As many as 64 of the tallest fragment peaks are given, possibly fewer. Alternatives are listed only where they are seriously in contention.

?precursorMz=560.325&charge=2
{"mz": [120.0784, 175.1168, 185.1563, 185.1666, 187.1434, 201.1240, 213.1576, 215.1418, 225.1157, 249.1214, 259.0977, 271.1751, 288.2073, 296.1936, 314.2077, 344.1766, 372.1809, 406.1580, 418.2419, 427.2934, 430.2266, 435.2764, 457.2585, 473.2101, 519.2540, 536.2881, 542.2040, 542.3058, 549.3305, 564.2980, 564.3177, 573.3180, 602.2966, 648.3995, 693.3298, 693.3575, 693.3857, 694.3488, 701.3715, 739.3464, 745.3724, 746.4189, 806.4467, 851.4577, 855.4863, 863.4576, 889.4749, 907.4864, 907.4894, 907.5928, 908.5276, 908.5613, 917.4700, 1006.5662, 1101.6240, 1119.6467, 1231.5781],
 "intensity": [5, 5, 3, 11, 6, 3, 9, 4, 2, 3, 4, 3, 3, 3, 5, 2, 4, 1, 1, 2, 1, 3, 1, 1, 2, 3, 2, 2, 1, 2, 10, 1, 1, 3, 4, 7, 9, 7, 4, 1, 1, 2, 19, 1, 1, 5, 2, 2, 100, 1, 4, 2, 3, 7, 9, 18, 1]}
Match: LVTLEEFLR (firm, 99%)
Modifications: none
Molecular formula: C52H86N12O15
Explained intensity: 71%
Cleavages seen: 8 of 8
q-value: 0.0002
Species: Mus musculus
Fragment ions: {"907.4894": "y7", "806.4467": "y6", "1119.6467": "precursor", "185.1666": "a2", "564.3177": "y4", "213.1576": "b2", "693.3575": "y5", "1006.5662": "y8", "187.1434": "internal TL-CO", "175.1168": "y1", "314.2077": "b3", "120.0784": "immonium F", "215.1418": "internal TL", "372.1809": "internal LEE", "435.2764": "y3", "296.1936": "b3-H2O", "271.1751": "y2-NH3", "201.1240": "internal VT", "288.2073": "y2", "889.4749": "y7-H2O", "427.2934": "b4", "418.2419": "y3-NH3"}

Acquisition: The sample was sourced from Mus musculus. Conditions of this sample: strain: C57BL/6J; material: periodontal ligament, distal side (tension); treatment: orthodontic tooth movement (Ni-Ti coil spring, 25 gf); time: 14 days. Digestion was done with trypsin. These spectra were measured on TripleTOF 5600.